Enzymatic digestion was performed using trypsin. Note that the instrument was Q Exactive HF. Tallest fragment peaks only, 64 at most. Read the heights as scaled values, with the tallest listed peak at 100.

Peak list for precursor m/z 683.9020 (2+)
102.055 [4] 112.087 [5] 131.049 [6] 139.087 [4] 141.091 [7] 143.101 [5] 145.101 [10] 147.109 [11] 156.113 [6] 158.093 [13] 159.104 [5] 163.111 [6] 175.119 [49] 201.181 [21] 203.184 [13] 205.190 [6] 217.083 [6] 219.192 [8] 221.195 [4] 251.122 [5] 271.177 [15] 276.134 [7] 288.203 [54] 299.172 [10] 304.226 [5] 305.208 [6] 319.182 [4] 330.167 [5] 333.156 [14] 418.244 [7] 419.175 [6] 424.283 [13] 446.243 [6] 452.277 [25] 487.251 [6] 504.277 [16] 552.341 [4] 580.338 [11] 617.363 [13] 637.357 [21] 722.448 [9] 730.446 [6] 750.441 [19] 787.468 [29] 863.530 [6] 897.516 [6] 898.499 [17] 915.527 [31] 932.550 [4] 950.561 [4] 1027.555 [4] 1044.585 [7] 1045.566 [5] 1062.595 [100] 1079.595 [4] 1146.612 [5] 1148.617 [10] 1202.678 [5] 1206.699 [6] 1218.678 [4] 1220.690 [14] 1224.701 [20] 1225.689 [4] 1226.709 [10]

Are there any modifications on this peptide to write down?
Yes. To report: an iTRAQ 8-plex tag on the N-terminus.

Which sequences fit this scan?
(+304.21)-FQGLISELR (99%)

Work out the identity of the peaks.
  102.055 immonium E
  112.087 immonium R-17
  158.093 y1-17
  175.119 y1
  217.083 int SE
  271.177 y2-17
  288.203 y2
  299.172 int QGL
  330.167 int ISE
  424.283 a1
  452.277 b1
  487.251 y4-17
  504.277 y4
  552.341 a2
  580.338 b2
  617.363 y5
  637.357 b3
  722.448 a4
  730.446 y6
  750.441 b4
  787.468 y7
  863.530 b5
  897.516 y8-18
  898.499 y8-17
  915.527 y8
  932.550 b6-18
  950.561 b6
  1079.595 b7

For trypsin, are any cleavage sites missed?
There are none.